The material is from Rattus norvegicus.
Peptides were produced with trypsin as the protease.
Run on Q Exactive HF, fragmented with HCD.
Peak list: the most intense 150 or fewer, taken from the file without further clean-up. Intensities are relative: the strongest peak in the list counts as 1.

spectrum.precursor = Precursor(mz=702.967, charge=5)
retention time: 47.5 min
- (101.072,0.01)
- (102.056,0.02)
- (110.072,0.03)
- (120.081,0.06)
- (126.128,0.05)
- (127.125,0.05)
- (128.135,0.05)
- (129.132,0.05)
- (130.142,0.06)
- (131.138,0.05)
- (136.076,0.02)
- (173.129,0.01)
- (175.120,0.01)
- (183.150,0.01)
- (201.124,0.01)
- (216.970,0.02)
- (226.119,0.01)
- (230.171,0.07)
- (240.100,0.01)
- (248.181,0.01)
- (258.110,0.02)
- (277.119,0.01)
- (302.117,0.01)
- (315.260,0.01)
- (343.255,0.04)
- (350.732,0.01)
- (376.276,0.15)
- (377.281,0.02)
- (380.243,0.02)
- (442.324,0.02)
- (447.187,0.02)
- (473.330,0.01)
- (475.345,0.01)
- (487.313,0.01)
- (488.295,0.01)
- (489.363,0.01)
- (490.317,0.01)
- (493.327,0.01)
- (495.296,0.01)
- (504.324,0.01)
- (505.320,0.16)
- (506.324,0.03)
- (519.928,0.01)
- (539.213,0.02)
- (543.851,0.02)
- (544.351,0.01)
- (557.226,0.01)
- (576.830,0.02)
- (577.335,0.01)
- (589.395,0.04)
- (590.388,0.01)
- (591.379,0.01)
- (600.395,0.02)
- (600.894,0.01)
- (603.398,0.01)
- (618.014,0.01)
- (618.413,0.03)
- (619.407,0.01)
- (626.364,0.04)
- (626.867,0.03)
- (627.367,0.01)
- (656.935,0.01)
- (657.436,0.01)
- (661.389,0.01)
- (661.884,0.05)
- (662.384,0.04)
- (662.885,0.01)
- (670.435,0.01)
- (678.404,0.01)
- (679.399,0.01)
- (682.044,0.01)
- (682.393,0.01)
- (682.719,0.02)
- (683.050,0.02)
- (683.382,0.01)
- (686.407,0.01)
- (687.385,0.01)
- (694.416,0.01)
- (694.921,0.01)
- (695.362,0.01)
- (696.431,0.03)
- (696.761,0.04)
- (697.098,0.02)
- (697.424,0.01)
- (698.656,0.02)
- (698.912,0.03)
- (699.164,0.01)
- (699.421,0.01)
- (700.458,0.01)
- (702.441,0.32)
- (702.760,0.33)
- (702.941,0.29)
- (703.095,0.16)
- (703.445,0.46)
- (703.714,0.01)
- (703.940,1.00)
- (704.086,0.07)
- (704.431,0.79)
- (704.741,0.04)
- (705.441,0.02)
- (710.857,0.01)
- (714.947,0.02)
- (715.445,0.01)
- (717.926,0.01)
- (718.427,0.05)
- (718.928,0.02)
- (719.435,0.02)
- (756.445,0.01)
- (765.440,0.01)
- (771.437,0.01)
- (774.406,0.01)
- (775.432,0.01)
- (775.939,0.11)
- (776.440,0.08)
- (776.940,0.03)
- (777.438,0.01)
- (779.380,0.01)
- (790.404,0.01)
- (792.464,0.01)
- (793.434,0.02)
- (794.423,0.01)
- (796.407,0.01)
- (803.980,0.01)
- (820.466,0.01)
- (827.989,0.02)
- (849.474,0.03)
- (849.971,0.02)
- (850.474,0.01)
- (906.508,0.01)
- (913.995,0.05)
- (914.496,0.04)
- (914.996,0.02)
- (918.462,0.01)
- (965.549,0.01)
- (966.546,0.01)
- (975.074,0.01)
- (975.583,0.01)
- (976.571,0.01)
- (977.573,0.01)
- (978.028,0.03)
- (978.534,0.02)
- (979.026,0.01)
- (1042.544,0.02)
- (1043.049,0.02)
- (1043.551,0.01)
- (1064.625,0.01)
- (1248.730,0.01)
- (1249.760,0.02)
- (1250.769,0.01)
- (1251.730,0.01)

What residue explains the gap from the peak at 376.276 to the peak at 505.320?
Gap 129.044: glutamate (E), residue mass 129.043.

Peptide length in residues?
It contains 25 residues.

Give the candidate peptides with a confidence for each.
1) [TMT6plex]-EK[TMT6plex]LC[Carbamidomethyl]YVALDFEQEM[Oxidation]ATAASSSSLEK[TMT6plex]: very high

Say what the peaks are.
* 101.072 = Imm-Q
* 102.056 = Imm-E
* 120.081 = Imm-F
* 126.128 = reporter ion
* 127.125 = reporter ion
* 128.135 = reporter ion
* 129.132 = reporter ion
* 130.142 = reporter ion
* 131.138 = reporter ion
* 136.076 = Imm-Y
* 173.129 = int SL-CO
* 201.124 = int SL
* 230.171 = whole tag
* 240.100 = int EQ-H2O
* 258.110 = int EQ
* 277.119 = int FE
* 376.276 = y_1
* 377.281 = y_1 iso1
* 487.313 = y_2-H2O
* 488.295 = y_2-NH3
* 495.296 = b_4 2+
* 505.320 = y_2
* 506.324 = y_2 iso1
* 576.830 = b_5 2+
* 577.335 = b_5 2+ iso1
* 600.395 = y_3-H2O
* 626.364 = b_6 2+
* 626.867 = b_6 2+ iso1
* 627.367 = b_6 2+ iso2
* 661.884 = b_7 2+
* 662.384 = b_7 2+ iso1
* 662.885 = b_7 2+ iso2
* 718.427 = b_8 2+
* 718.928 = b_8 2+ iso1
* 719.435 = b_8 2+ iso2
* 775.939 = b_9 2+
* 776.440 = b_9 2+ iso1
* 776.940 = b_9 2+ iso2
* 777.438 = b_9 2+ iso3
* 792.464 = y_5
* 849.474 = b_10 2+
* 849.971 = b_10 2+ iso1
* 850.474 = b_10 2+ iso2
* 913.995 = b_11 2+
* 914.496 = b_11 2+ iso1
* 914.996 = b_11 2+ iso2
* 978.028 = b_12 2+
* 978.534 = b_12 2+ iso1
* 1042.544 = b_13 2+
* 1043.049 = b_13 2+ iso1
* 1043.551 = b_13 2+ iso2
* 1251.730 = b_6